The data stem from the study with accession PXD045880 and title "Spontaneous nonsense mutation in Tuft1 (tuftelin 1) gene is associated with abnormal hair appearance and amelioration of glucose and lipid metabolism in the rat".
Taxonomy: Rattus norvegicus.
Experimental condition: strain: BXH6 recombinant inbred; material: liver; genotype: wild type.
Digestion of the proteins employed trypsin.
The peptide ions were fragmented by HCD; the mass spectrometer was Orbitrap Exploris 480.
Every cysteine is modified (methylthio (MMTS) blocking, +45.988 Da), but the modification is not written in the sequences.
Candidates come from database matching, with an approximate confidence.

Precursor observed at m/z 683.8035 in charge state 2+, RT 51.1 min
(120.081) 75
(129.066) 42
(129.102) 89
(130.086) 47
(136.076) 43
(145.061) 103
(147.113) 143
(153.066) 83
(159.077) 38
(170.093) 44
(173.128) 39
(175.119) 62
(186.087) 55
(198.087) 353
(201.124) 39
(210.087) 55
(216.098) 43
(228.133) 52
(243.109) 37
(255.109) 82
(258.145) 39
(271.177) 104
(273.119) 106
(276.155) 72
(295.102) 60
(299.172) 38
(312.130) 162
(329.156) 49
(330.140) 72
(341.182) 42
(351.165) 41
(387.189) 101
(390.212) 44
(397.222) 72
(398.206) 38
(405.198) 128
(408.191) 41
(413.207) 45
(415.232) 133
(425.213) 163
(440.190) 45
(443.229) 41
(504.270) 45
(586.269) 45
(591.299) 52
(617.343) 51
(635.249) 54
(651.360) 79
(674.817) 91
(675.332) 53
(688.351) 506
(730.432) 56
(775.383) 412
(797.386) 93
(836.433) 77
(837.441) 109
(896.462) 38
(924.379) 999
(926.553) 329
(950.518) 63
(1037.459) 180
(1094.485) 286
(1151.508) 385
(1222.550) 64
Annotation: 924.379 y8, 688.351 y6, 775.383 y7, 1151.508 y11, 198.087 b3-H2O, 1094.485 y10, 1037.459 y9, 425.213 b6-H2O, 312.130 b5-H2O, 147.113 y1, 415.232 a6, 405.198 y3, 273.119 b4, 145.061 b2, 387.189 y3-H2O, 129.102 y1-H2O, 255.109 b4-H2O, 330.140 b5, 276.155 y2, 1222.550 y12, 186.087 internal AGG, 228.133 internal GGL, 591.299 y5, 130.086 y1-NH3, 504.270 y4, 216.098 b3, 129.066 internal AG, 443.229 b6, 258.145 y2-H2O, 299.172 internal AGGL, 159.077 internal SA
Top hit: GSAGGLCSPSVEEK
Reliability: high, 99%
Precursor error: +1.5 ppm | Matched intensity: 70% | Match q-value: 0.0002 | Protein: Bri3 binding protein (Bri3bp, Q5U3Z5) | Position in protein: 212-225 | Protein's organism: Rattus norvegicus | Precursor neutral mass: 1365.592 Da | Order not shown by the fragments: G1-S2